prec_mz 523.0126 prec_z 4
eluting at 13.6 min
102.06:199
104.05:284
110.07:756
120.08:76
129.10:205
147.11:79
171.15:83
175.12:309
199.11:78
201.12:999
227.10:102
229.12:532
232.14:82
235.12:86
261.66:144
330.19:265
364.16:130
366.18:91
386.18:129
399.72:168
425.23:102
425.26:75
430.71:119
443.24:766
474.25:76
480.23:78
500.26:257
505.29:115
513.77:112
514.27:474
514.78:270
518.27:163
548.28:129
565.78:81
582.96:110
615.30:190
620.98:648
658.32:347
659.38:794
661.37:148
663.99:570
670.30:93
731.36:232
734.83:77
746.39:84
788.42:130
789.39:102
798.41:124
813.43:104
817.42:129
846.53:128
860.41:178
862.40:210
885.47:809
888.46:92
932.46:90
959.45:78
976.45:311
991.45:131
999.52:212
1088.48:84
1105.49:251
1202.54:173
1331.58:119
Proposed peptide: VENFRQNAMNPEHPHIR - firm
Mods: none | Precursor error: +6.7 ppm | Intensity explained: 59% | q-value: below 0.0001 | Protein match: Pyruvate:ferredoxin oxidoreductase (poR, Q726T1) | Position in protein: 200-216 | Order not shown by the fragments: F4-A8, H15-I16
Fragment assignments:
| m/z | ion |
|---|---|
| 102.06 | E immonium |
| 104.05 | M immonium |
| 110.07 | H immonium |
| 120.08 | F immonium |
| 175.12 | y1 |
| 199.11 | internal-PE-CO |
| 201.12 | a2 |
| 227.10 | internal-PE |
| 229.12 | b2 |
| 235.12 | internal-HP |
| 261.66 | y4^2+ |
| 330.19 | y5^2+ |
| 364.16 | internal-PEH |
| 425.26 | y3 |
| 443.24 | y7^2+ |
| 500.26 | y8^2+ |
| 505.29 | y4-NH3 |
| 565.78 | y9^2+ |
| 582.96 | y14^3+ |
| 620.98 | y15^3+ |
| 659.38 | y5 |
| 663.99 | y16^3+ |
| 788.42 | y6 |
| 885.47 | y7 |
| 999.52 | y8 |

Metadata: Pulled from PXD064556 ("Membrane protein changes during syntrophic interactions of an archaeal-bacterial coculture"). The study covers Nitratidesulfovibrio vulgaris str. Hildenborough and Methanococcus maripaludis S2. Experimental condition: material: whole cells; medium: CCMA medium, anaerobic, 37 °C; time: stationary phase. Digestion: trypsin. Fragmentation was carried out by HCD, with Orbitrap Exploris 480 as the instrument.